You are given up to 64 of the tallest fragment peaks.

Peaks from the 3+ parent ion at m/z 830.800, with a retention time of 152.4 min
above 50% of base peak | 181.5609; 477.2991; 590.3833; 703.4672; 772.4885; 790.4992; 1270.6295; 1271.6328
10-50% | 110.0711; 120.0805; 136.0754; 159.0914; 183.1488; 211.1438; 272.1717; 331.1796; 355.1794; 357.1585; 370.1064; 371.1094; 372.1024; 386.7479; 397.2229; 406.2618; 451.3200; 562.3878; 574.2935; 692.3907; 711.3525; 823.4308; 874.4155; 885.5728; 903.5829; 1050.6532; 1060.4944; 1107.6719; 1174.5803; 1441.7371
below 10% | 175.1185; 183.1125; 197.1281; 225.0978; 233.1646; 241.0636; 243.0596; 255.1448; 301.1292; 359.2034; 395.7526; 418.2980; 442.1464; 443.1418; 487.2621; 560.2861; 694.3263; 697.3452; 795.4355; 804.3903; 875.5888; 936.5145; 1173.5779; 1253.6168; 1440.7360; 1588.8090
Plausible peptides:
#1 (tmtpro)-TALLSLFGIPLWYHSQSPR | 99%
Molecular formula: C112[13C]7H181N27[15N]2O29
Monoisotopic mass: 2489.3756 Da
Bonds covered: 18 of 18
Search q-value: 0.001
Precursor neutral mass: 2489.378 Da
Residues whose order the peaks leave open: none
Marked peaks:
y1 175.12
y2 272.17
y3 359.20
y4 487.26
y5 574.29
y6 711.35
y7 874.42
y8 1060.49
y9 1173.58
y10 1270.63
y12 1440.74
b1 406.26
b2 477.30
b3 590.38
b4 703.47
b5 790.50
b6 903.58
b7 1050.65
b8 1107.67
y2-NH3 255.14
y6-NH3 694.33
b5-H2O 772.49
b6-H2O 885.57
a3 562.39
a6 875.59
internal IP-CO 183.15
internal IP 211.14
internal HS 225.10
internal YH 301.13
internal PLW 397.22
internal PLWY 560.29
internal PLWYH 697.35
immonium H 110.07
immonium F 120.08
immonium Y 136.08
immonium W 159.09
y9 isotope 1174.58
y10 isotope 1271.63

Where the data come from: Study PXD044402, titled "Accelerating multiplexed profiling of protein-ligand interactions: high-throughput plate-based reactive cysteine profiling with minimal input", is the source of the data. The sample material stems from Homo sapiens. Sample details: strain: HEK293T; material: cell lysate; extract: DBIA-labelled cysteine peptides, streptavidin enrichment. The proteins underwent trypsin digestion. For these measurements the instrument was Orbitrap Eclipse and fragmentation was done by HCD.